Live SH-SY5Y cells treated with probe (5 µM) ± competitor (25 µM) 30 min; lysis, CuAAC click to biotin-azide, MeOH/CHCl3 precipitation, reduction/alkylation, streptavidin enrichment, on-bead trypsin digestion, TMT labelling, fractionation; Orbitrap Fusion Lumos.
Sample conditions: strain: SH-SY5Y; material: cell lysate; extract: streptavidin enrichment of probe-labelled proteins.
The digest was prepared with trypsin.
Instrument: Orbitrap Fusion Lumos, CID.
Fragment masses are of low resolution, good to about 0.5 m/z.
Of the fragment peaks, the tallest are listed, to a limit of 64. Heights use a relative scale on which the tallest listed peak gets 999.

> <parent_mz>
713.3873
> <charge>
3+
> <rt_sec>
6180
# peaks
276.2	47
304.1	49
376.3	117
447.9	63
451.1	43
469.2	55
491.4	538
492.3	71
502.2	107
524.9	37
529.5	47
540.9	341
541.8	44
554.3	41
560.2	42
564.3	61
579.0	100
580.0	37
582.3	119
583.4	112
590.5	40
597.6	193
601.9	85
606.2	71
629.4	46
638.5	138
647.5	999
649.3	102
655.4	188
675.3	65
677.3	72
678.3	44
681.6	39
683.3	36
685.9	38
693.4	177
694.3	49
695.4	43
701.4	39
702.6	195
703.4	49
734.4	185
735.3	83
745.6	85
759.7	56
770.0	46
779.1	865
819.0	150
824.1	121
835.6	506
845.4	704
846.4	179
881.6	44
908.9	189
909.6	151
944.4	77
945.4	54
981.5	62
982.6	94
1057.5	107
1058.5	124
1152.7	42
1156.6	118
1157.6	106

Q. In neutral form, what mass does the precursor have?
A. It is 2137.140 Da, since (m/z − 1.00728) × 3 gives that value.

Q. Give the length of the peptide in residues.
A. Peptide length = 16 residues.

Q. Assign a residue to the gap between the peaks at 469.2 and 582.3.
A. The peaks are 113.1 apart, matching leucine or isoleucine (L/I) with residue mass 113.1.

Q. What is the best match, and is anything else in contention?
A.
  SSFFIEPQK(+229.16)PVFPETR, probability 0.99

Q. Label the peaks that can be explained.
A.
276.2 → y(2)
502.2 → y(4)
649.3 → y(5)
845.4 → y(7)
601.9 → y(8)^2
779.1 → y(11)^2
835.6 → y(12)^2
908.9 → y(13)^2
655.4 → y(14)^3
469.2 → b(4)
582.3 → b(5)
647.5 → b(9)^2
745.6 → b(11)^2
819.0 → b(12)^2
304.1 → b(3)-18
451.1 → b(4)-18
564.3 → b(5)-18
693.4 → b(6)-18
638.5 → b(9)-18^2
982.6 → b(15)^2 or y(14)^2
694.3 → b(6)-18 isotope
846.4 → y(7) isotope

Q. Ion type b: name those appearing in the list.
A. b4, b5, b9, b11 and b12.

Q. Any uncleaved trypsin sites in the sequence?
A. No missed cleavages.

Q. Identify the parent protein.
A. Chromosome alignment-maintaining phosphoprotein 1 (CHAMP1, Q96JM3), residues 482 to 497.

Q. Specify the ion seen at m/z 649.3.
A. The ion at m/z 649.3 is y(5), corresponding to the last 5 residues (FPETR), charge 1+.